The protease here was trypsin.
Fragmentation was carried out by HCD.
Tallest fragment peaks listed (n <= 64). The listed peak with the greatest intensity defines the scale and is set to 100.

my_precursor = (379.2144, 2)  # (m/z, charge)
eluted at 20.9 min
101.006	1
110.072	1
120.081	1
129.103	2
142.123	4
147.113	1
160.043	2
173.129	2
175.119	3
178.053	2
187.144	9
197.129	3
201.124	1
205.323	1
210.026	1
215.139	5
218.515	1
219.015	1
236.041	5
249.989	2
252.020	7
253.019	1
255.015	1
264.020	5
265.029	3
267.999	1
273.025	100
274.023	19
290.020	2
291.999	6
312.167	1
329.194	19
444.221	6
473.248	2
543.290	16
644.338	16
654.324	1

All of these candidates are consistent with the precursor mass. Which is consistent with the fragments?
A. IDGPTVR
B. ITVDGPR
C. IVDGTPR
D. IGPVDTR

ITVDGPR, option B.

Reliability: highly likely, 95%
Assignments: 175.119 -> y1, 187.144 -> a2, 197.129 -> b2-H2O, 215.139 -> b2, 312.167 -> y3-NH3, 329.194 -> y3, 444.221 -> y4, 543.290 -> y5, 644.338 -> y6